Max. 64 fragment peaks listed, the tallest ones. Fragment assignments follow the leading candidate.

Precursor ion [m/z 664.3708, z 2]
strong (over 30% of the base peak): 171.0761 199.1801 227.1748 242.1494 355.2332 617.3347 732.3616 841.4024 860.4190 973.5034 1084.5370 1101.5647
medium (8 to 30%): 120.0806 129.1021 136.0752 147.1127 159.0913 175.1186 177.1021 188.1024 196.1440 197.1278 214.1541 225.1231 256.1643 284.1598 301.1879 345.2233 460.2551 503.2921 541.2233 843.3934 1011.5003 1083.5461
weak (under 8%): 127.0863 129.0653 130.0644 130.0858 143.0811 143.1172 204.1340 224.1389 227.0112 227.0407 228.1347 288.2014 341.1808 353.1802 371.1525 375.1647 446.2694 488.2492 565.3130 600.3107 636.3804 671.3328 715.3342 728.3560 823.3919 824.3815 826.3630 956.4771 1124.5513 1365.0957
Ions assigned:
| m/z | ion |
|---|---|
| 175.1186 | y1 |
| 288.2014 | y2 |
| 345.2233 | y3 |
| 446.2694 | y4 |
| 503.2921 | y5 |
| 617.3347 | y6 |
| 732.3616 | y7 |
| 860.4190 | y8 |
| 973.5034 | y9 |
| 1101.5647 | y10 |
| 227.1748 | b2 |
| 355.2332 | b3 |
| 600.3107 | y6-NH3 |
| 715.3342 | y7-NH3 |
| 843.3934 | y8-NH3 |
| 956.4771 | y9-NH3 |
| 1083.5461 | y10-H2O |
| 1084.5370 | y10-NH3 |
| 199.1801 | a2 |
| 214.1541 | internal IQ-CO |
| 242.1494 | internal IQ |
Shortlist:
1. LIQIQDNGTGIR, probability 0.99
Molecular formula: C56H98N18O19
Calculated mass: 1326.7256 Da
Error: +1.1 ppm
Share of listed intensity explained: 58%
Bonds covered: 10 of 11
Protein match: DNA mismatch repair protein Mlh1 (MLH1, P40692)
Taxon: Homo sapiens
Residues the ladder does not order: none

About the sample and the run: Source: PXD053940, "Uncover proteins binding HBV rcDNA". Organism(s): Homo sapiens. Conditions of this sample: strain: HepG2-NTCP-K7; material: cell extract; time: 5 min; extract: streptavidin bead pull-down, urea elution. The proteins had been digested by trypsin. These are HCD spectra acquired on Orbitrap Exploris 480.